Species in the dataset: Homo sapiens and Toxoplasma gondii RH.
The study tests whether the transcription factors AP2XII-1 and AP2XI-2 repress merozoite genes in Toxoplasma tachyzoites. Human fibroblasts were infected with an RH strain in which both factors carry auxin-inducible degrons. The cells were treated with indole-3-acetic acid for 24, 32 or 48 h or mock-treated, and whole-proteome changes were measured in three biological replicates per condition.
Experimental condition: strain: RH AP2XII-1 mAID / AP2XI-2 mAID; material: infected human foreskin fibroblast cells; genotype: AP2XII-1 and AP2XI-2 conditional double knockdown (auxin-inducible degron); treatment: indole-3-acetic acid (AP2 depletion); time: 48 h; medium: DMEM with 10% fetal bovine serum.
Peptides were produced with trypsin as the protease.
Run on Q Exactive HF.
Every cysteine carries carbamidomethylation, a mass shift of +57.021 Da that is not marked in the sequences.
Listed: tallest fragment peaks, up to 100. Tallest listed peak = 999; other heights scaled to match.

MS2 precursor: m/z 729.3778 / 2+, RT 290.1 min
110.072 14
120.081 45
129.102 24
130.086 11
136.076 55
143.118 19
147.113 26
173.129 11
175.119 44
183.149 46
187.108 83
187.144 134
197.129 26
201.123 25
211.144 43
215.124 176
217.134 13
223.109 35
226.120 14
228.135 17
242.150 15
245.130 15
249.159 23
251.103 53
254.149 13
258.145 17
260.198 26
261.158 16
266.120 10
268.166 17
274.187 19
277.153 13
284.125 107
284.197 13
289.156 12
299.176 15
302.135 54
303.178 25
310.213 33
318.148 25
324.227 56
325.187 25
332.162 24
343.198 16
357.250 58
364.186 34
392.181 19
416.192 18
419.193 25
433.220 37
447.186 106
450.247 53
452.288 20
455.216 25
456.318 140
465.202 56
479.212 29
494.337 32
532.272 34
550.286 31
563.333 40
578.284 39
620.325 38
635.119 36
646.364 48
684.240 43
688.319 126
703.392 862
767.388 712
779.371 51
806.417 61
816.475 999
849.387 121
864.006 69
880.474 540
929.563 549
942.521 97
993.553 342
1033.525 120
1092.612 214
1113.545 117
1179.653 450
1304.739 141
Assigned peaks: {"imm(F)": 120.081, "imm(Y)": 136.076, "y1": 175.119, "a2": 187.108, "b3-H2O": 284.125, "int LIG": 284.197, "b3": 302.135, "y2": 303.178, "int IGM[+15.9949]": 318.148, "int SYL": 364.186, "y3-NH3": 433.220, "b4-H2O": 447.186, "y3": 450.247, "b4": 465.202, "a5": 550.286, "y4": 563.333, "b5": 578.284, "y5-CH4SO": 646.364, "y6-CH4SO": 703.392, "y6": 767.388, "y7-CH4SO": 816.475, "y7": 880.474, "y8-CH4SO": 929.563, "y8": 993.553, "y10-CH4SO": 1179.653}
Candidates:
* DVSYLIGM[+15.9949]LFQR | 99%
Modified residues: oxidation on M8 | Molecular formula: C66H104N16O19S | Monoisotopic mass: 1456.7384 Da | Precursor mass error: +1.8 ppm | Share of listed intensity explained: 67% | Backbone bonds with an ion: 8 of 11 | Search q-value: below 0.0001 | Species: Toxoplasma gondii